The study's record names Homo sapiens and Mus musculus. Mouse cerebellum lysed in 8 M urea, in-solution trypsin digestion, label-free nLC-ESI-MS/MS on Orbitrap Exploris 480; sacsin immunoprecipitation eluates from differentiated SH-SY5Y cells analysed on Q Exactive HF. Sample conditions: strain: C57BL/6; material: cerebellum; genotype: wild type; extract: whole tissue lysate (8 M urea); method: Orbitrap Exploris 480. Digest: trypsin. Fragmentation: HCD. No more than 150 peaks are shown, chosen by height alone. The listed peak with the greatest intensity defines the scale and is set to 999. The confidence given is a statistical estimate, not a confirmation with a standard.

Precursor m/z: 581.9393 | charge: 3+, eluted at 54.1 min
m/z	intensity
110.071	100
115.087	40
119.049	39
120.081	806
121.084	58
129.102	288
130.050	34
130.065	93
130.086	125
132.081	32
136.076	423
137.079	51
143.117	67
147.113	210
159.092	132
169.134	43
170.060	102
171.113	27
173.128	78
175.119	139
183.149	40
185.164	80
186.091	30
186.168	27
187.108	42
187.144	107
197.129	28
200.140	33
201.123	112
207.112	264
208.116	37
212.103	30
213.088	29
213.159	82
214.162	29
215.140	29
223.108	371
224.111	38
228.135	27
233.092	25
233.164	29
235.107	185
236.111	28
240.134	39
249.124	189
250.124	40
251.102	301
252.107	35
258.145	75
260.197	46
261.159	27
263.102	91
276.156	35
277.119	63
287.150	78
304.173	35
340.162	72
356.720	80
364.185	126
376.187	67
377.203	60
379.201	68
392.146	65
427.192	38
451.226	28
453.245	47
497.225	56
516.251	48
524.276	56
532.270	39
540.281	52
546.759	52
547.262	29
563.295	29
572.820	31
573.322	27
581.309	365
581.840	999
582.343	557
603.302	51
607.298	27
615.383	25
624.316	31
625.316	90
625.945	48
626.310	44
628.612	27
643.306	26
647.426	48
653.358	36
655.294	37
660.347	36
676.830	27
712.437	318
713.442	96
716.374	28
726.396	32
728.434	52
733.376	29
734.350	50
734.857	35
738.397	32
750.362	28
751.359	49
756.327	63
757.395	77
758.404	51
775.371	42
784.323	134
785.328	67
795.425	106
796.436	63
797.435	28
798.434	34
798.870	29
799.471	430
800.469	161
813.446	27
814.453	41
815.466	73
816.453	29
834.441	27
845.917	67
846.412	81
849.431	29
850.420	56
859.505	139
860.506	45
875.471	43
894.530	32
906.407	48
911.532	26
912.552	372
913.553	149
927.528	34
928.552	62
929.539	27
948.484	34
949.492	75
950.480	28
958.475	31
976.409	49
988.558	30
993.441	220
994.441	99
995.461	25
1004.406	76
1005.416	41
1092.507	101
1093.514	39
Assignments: {"147.113": "y1 +K", "775.371": "y6", "906.407": "y7 +M", "993.441": "y8 +S", "497.225": "y8^2", "1092.507": "y9 +V", "546.759": "y9^2", "603.302": "y10^2 +L", "676.830": "y11^2 +F", "734.350": "y12^2 +D", "798.870": "y13^2 +E", "277.119": "b2 +FE", "392.146": "b3 +D", "751.359": "b6 +FLV", "129.102": "y1-18", "130.086": "y1-17", "976.409": "y8-17", "249.124": "a2", "376.187": "internal DFL", "120.081": "imm. F", "121.084": "imm. F iso1", "547.262": "y9^2 iso1", "734.857": "y12^2 iso1", "994.441": "y8 iso1", "1093.514": "y9 iso1"}
Possible identities:
1. FEDFLVSMENNRDK - 99%
Modified residues: none; Formula: C75H114N20O26S; Theoretical neutral mass: 1742.7934 Da; Protein: Spectrin beta chain, erythrocytic (Sptb, P15508); Protein's organism: Mus musculus; Neutral mass: 1742.796 Da; Residues whose order the peaks leave open: E9-D13